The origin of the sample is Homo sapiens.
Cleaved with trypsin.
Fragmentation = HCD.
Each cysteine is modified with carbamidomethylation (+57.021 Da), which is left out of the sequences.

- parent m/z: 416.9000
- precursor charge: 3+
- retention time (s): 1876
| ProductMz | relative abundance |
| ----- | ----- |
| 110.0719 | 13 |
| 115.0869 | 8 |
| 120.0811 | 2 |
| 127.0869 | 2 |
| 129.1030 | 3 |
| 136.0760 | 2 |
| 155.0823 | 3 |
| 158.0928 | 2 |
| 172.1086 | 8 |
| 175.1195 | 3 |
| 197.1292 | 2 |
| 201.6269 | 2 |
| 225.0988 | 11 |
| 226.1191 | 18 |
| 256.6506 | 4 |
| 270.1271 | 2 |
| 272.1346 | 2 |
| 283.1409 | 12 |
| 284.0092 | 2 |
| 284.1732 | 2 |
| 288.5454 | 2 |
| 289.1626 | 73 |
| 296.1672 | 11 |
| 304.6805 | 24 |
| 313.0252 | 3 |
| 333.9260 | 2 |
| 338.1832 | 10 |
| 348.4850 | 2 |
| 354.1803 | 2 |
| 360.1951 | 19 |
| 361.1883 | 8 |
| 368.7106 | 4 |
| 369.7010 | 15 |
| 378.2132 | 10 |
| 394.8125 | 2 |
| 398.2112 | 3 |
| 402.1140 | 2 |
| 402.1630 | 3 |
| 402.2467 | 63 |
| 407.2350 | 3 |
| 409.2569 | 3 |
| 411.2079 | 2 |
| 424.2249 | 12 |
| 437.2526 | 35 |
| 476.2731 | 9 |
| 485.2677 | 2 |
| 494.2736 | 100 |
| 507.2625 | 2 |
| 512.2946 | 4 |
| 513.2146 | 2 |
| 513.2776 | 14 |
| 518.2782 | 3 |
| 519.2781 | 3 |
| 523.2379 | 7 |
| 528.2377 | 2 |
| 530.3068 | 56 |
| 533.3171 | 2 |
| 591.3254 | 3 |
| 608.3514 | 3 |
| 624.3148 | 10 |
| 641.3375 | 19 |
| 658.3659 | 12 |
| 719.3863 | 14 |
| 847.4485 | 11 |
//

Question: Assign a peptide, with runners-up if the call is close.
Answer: HSLVGPQQLGGR 0.99

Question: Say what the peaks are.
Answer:
110.0719	imm. H
127.0869	GP-CO internal
155.0823	GP internal
158.0928	y(1)-NH3
175.1195	y(1)
201.6269	y(4)++
225.0988	b(2)
226.1191	PQ internal
272.1346	y(3)-NH3
283.1409	GPQ internal
289.1626	y(3)
296.1672	b(6)++
338.1832	b(3)
354.1803	PQQ internal
360.1951	b(7)++
369.7010	y(7)-NH3++
378.2132	y(7)++
398.2112	y(8)-NH3++
402.2467	y(4)
409.2569	a(4)
424.2249	b(8)++
437.2526	b(4)
494.2736	b(5)
513.2776	y(5)-NH3
530.3068	y(5)
591.3254	b(6)
641.3375	y(6)-NH3
658.3659	y(6)
719.3863	b(7)
847.4485	b(8)

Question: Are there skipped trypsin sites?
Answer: None present.

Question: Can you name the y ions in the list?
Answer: y1, y3, y4, y5, y6 and y7.